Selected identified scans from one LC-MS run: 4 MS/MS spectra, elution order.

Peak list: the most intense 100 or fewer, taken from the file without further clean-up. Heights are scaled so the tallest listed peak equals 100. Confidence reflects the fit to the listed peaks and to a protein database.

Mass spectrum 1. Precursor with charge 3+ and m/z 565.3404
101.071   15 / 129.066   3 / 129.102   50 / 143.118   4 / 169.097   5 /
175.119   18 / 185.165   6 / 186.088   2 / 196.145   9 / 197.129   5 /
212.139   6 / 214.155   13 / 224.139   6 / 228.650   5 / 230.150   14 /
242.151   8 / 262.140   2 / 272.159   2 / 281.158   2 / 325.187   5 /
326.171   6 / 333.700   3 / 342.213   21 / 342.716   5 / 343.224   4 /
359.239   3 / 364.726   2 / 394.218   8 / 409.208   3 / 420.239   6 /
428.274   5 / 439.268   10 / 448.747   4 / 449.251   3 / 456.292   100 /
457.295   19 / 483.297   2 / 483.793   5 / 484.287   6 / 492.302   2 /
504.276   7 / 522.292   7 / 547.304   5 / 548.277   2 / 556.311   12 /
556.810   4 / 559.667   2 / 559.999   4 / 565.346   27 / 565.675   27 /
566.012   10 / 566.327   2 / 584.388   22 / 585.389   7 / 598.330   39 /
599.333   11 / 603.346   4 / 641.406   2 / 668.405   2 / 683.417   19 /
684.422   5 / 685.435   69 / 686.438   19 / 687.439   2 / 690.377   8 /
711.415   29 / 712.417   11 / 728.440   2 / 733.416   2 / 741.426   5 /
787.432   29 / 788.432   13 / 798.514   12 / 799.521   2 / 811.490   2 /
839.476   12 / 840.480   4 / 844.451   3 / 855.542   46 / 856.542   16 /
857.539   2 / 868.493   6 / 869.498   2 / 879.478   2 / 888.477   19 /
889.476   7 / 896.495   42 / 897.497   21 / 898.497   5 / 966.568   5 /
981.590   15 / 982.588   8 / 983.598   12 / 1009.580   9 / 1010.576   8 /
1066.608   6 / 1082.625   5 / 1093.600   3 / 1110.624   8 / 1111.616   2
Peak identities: 175.119 is y1, 359.239 is y3, 456.292 is y4, 228.650 is y4^2+, 584.388 is y5, 685.435 is y6, 343.224 is y6^2+, 798.514 is y7, 855.542 is y8, 428.274 is y8^2+, 983.598 is y9, 492.302 is y9^2+, 741.426 is y13^2+, 484.287 is b4, 598.330 is b5, 711.415 is b6, 839.476 is b7, 420.239 is b7^2+, 896.495 is b8, 448.747 is b8^2+, 1009.580 is b9, 1110.624 is b10, 342.213 is y3-NH3, 439.268 is y4-NH3, 668.405 is y6-NH3, 966.568 is y9-NH3, 483.297 is y9-H2O^2+, 483.793 is y9-NH3^2+, 879.478 is b8-NH3, 1093.600 is b10-NH3, 547.304 is b10-NH3^2+, 185.165 is a2, 683.417 is a6, 981.590 is a9, 1082.625 is a10, 559.667 is p-NH3^3+, 169.097 is int(PA), 186.088 is int(QG), 212.139 is int(TK-H2O), 230.150 is int(TK), 272.159 is int(GIT), 101.071 is immonium Q, 449.251 is b8^2+ 13C, 457.295 is y4 13C, 559.999 is p-NH3^3+ 13C, 585.389 is y5 13C, 599.333 is b5 13C, 684.422 is a6 13C, 686.438 is y6 13C, 687.439 is y6 13C2, 712.417 is b6 13C, 799.521 is y7 13C, 840.480 is b7 13C, 856.542 is y8 13C, 857.539 is y8 13C2, 897.497 is b8 13C, 898.497 is b8 13C2, 982.588 is a9 13C, 1010.576 is b9 13C
Ranking:
  VLRDNIQGITKPAIR [99%]
Formula: C74H132N24O21; Mass error: -0.3 ppm; Explained intensity: 69%; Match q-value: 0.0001
Looks chimeric with: QITPSVLSER, charge 2, m/z 565.31; its peaks: 242.151 is b2, 504.276 is y4, 603.346 is y5, 690.377 is y6, 787.432 is y7, 888.477 is y8

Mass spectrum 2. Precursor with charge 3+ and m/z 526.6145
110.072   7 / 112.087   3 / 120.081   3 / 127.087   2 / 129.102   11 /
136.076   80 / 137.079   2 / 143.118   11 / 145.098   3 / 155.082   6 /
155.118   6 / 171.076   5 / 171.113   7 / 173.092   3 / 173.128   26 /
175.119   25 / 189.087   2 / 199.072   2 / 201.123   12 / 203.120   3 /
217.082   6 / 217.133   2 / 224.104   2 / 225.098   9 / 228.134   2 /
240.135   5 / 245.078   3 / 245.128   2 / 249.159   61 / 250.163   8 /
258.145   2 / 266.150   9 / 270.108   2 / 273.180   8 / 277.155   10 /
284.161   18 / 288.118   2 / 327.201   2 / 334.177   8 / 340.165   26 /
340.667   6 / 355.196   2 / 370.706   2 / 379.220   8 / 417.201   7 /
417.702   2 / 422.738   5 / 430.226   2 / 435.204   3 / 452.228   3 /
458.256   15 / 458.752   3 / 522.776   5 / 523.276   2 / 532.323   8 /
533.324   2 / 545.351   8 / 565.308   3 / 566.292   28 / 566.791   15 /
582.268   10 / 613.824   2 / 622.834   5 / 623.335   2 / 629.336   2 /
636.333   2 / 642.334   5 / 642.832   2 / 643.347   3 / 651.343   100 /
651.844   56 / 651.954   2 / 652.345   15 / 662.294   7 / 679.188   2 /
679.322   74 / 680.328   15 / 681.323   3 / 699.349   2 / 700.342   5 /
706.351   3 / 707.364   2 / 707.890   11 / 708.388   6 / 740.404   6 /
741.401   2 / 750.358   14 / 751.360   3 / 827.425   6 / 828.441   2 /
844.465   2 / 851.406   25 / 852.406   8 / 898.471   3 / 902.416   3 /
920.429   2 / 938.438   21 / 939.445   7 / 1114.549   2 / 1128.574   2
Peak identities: 175.119 is y1, 545.351 is y4, 273.180 is y4^2+, 379.220 is y6^2+, 844.465 is y7, 422.738 is y7^2+, 458.256 is y8^2+, 522.776 is y9^2+, 566.292 is y10^2+, 622.834 is y11^2+, 651.343 is y12^2+, 707.890 is y13^2+, 277.155 is b2, 334.177 is b3, 643.347 is y5-NH3, 740.404 is y6-NH3, 370.706 is y6-NH3^2+, 898.471 is y8-NH3, 1114.549 is y10-NH3, 613.824 is y11-H2O^2+, 642.334 is y12-H2O^2+, 249.159 is a2, 143.118 is int(IG-CO), 171.113 is int(IG), 173.128 is int(LS-CO), 189.087 is int(SE-CO), 199.072 is int(SE-H2O), 201.123 is int(LS), 217.082 is int(SE), 240.135 is int(GLS-H2O), 258.145 is int(GLS), 270.108 is int(SEA-H2O), 288.118 is int(SEA), 112.087 is immonium R-NH3, 136.076 is immonium Y, 137.079 is immonium Y 13C, 250.163 is a2 13C, 523.276 is y9^2+ 13C, 566.791 is y10^2+ 13C, 623.335 is y11^2+ 13C, 642.832 is y12-H2O^2+ 13C, 651.844 is y12^2+ 13C, 652.345 is y12^2+ 13C2, 708.388 is y13^2+ 13C, 741.401 is y6-NH3 13C
Ranking:
  YIGLSEASPDTIRR [99%]
Formula: C68H112N20O23; Mass error: +0.5 ppm; Explained intensity: 60%; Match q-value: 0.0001

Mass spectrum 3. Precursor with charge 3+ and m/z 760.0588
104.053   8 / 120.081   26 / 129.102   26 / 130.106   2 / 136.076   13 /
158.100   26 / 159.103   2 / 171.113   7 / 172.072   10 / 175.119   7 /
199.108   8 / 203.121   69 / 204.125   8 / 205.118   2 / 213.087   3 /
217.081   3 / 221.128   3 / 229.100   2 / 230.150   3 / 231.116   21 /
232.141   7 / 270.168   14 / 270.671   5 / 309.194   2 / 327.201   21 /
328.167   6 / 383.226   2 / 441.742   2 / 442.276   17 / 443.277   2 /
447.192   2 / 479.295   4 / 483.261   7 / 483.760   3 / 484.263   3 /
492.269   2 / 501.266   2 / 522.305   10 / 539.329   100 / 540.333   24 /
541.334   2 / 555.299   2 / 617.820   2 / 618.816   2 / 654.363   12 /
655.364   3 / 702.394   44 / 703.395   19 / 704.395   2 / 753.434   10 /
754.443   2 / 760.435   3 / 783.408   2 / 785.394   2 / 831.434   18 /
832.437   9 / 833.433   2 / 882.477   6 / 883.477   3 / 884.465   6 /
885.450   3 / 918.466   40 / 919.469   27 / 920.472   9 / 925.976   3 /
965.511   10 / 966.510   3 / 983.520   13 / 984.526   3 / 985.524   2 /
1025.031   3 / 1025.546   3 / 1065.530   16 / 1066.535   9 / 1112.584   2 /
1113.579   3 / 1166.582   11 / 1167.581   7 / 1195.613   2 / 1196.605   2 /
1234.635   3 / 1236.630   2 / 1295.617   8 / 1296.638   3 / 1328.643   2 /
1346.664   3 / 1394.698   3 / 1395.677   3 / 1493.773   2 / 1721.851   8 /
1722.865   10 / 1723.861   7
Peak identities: 175.119 is y1, 232.141 is y2, 442.276 is y4, 539.329 is y5, 270.168 is y5^2+, 702.394 is y6, 831.434 is y7, 918.466 is y8, 1065.530 is y9, 1166.582 is y10, 1295.617 is y11, 1394.698 is y12, 1493.773 is y13, 1721.851 is y15, 231.116 is b2, 328.167 is b3, 654.363 is b6, 785.394 is b7, 884.465 is b8, 492.269 is b9^2+, 1112.584 is b10, 522.305 is y5-NH3, 483.261 is b9-H2O^2+, 1195.613 is b11-H2O, 203.121 is a2, 171.113 is int(LG), 199.108 is int(PT), 217.081 is int(SE), 229.100 is int(PM), 230.150 is int(TK), 327.201 is int(PTK), 104.053 is immonium M, 120.081 is immonium F, 136.076 is immonium Y, 204.125 is a2 13C, 270.671 is y5^2+ 13C, 443.277 is y4 13C, 483.760 is b9-H2O^2+ 13C, 484.263 is b9-H2O^2+ 13C2, 540.333 is y5 13C, 541.334 is y5 13C2, 655.364 is b6 13C, 703.395 is y6 13C, 704.395 is y6 13C2, 832.437 is y7 13C, 919.469 is y8 13C, 920.472 is y8 13C2, 1066.535 is y9 13C, 1113.579 is b10 13C, 1167.581 is y10 13C, 1722.865 is y15 13C, 1723.861 is y15 13C2
Ranking:
  MVPTKPMVVETFSEYPPLGR [99%]
Formula: C104H164N24O29S2; Mass error: +0.4 ppm; Explained intensity: 79%; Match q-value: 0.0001

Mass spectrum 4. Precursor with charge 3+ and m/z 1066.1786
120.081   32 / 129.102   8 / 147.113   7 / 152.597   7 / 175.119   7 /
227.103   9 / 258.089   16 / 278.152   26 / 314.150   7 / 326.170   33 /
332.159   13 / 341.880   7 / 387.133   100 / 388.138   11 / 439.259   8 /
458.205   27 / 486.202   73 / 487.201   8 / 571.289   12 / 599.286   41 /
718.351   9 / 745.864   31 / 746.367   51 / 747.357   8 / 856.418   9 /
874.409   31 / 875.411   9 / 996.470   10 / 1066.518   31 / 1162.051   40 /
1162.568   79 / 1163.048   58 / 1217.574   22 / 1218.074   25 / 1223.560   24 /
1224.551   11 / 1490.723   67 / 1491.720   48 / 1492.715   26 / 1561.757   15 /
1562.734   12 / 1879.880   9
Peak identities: 147.113 is y1, 278.152 is y2, 856.418 is y7, 1223.560 is y10, 1490.723 is y13, 745.864 is y13^2+, 1561.757 is y14, 996.470 is y18^2+, 1162.051 is y21^2+, 258.089 is b2, 387.133 is b3, 486.202 is b4, 599.286 is b5, 874.409 is b7, 129.102 is y1-H2O, 1217.574 is y22-NH3^2+, 458.205 is a4, 571.289 is a5, 227.103 is int(PE), 314.150 is int(PSF-H2O), 326.170 is int(PEV), 332.159 is int(PSF), 120.081 is immonium F, 388.138 is b3 13C, 487.201 is b4 13C, 746.367 is y13^2+ 13C, 875.411 is b7 13C, 1218.074 is y22-NH3^2+ 13C, 1491.720 is y13 13C, 1492.715 is y13 13C2
Ranking:
  C[Carbamidomethyl]PEVLFQPSFIGMEAPGIHETTYNSIMK [90%]
Formula: C143H218N34O43S3; Mass error: +1.9 ppm; Explained intensity: 77%; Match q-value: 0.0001

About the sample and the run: The digest was prepared with trypsin. Mass spectrometer used: Q Exactive.